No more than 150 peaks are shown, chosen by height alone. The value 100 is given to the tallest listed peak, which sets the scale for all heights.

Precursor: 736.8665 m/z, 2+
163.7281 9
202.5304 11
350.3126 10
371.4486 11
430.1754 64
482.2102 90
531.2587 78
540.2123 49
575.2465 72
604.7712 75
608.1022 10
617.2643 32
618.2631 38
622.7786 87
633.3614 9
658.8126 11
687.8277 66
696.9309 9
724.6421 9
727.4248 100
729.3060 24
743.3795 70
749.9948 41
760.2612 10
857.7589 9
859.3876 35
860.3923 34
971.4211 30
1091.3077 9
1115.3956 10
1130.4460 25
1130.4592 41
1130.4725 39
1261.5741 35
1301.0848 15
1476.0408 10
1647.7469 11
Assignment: VILC(cam)QLEVY(ph)QK
Assignment confidence: very likely
Other possibilities: -
Modifications: carbamidomethylation on C4 and phosphorylation on Y9; Elemental formula: C63H106N15O21PS; Monoisotopic mass: 1471.7146 Da; Share of listed intensity explained: 19%; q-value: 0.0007; Species: Homo sapiens; Precursor neutral mass: 1471.718 Da; Residues the ladder does not order: V1-Q5, V8-K11
Labelled peaks:
- y4, 617.2643
- y6, 859.3876
- b6, 727.4248
- y8-NH3, 1130.4592
- y6 isotope, 860.3923

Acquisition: Sample: Homo sapiens. Sample details: strain: HEK293T; material: cell lysate; extract: TiO2 phosphopeptide enrichment. Proteins were cut into peptides with trypsin.